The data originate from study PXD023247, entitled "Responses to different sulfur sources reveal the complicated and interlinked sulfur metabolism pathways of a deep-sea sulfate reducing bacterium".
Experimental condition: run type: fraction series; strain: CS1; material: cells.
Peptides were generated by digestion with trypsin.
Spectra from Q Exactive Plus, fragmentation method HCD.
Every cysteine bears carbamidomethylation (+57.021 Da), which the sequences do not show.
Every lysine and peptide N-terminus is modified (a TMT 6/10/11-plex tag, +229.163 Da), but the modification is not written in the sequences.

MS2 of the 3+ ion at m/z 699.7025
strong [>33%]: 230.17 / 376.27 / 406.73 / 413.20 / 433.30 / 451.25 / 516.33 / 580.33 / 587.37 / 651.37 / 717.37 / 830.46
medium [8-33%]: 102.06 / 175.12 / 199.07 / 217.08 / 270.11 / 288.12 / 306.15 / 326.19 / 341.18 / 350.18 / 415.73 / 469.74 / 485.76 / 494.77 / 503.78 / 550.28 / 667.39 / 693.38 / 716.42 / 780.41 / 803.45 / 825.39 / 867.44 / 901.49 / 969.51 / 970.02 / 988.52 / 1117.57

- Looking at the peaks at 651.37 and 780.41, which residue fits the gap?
  Subtraction gives 129.04, which matches the residue mass of glutamate (E) (129.04).

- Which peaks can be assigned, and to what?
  {"102.06": "imm E", "230.17": "cleaved tag", "270.11": "int(ASE-H2O)", "288.12": "int(ASE)", "326.19": "y_4++", "376.27": "y_1+", "433.30": "y_2+", "516.33": "y_3-CH4SO+", "580.33": "y_3+", "587.37": "y_4-CH4SO+", "651.37": "y_4+", "716.42": "y_5-CH4SO+", "717.37": "b_5+", "780.41": "y_5+", "803.45": "y_6-CH4SO+", "830.46": "b_6+", "867.44": "y_6+", "901.49": "b_7+", "988.52": "b_8+", "1117.57": "b_9+"}

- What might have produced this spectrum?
  AQNSSIASELSEAM(+15.99)GK, almost certain, 99%

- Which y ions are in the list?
  y1, y2, y3, y4, y5 and y6.

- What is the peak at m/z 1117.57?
  m/z: 1117.57 | Ion: b_9+ | Description: the first 9 residues (AQNSSIASE), charge 1+